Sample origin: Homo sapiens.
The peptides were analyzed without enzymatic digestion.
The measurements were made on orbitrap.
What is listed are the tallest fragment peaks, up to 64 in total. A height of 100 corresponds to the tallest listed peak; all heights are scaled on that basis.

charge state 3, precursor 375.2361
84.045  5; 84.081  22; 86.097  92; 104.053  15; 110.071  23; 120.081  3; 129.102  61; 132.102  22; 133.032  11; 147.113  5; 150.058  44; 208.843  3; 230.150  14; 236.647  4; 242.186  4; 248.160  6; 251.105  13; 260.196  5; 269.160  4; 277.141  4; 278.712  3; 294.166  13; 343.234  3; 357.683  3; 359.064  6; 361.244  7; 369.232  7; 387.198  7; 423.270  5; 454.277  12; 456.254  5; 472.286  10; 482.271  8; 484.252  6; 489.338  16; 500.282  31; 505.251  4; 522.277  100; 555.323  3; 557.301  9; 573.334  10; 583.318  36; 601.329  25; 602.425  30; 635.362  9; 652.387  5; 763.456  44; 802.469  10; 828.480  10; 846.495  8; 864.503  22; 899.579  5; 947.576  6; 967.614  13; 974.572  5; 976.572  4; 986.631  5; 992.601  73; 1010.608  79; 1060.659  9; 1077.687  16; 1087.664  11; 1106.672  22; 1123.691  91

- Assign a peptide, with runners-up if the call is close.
  HRIDLKTKI (secure)

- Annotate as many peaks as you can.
  84.081 [imm. K-NH3] | 86.097 [imm. L/I] | 110.071 [imm. H] | 132.102 [y1] | 230.150 [int KT] | 242.186 [y2-H2O] | 260.196 [y2] | 277.141 [b2-NH3] | 294.166 [b2] | 343.234 [y3-H2O] | 361.244 [y3] | 369.232 [prec-H2O+++] | 489.338 [y4] | 505.251 [b4-NH3] | 522.277 [b4] | 602.425 [y5] | 635.362 [b5] | 763.456 [b6] | 846.495 [b7-H2O] | 864.503 [b7] | 986.631 [y8] | 992.601 [b8] | 1123.691 [prec]

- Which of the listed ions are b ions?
  b2, b4, b5, b6, b7 and b8.

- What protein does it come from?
  CASP8 and FADD-like apoptosis regulator (CFLAR, O15519), residues 160 to 168.

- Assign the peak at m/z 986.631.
  The signal at m/z 986.631 corresponds to y8, namely the last 8 residues (RIDLKTKI), charge 1+.